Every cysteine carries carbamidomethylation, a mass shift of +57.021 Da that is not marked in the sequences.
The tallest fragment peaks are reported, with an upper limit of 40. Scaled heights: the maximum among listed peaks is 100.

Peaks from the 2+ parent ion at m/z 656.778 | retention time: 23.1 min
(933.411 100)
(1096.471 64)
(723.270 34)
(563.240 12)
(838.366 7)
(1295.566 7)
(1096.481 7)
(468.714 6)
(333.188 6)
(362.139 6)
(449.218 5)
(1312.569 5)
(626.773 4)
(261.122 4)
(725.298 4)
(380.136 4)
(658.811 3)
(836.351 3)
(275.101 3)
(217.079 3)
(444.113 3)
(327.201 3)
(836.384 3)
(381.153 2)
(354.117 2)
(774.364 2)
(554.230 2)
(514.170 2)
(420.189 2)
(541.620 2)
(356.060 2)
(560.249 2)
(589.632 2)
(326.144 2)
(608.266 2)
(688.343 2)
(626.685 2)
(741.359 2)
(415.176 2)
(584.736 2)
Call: SEYPICDDASR, probability 99%
Calculated mass: 1311.5401 Da; Intensity explained: 70%; Bonds covered: 6 of 10; Source protein: TIGR02301 family protein (CCNA_03486, A0A0H3CF25); Precursor neutral mass: 1311.541 Da; Residues whose order the peaks leave open: S1-E2, A9-R11
Annotated peaks: 933.411 [y8]; 1096.471 [y9]; 723.270 [y6]; 563.240 [y5]; 333.188 [y3]; 362.139 [y6++]; 261.122 [internal YP]; 836.351 [y7]; 217.079 [b2]

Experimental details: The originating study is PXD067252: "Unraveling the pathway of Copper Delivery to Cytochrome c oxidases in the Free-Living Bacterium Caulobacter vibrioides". Taxon: Caulobacter vibrioides NA1000. The digesting enzyme was trypsin. Measurements were performed with timsTOF Pro as the instrument.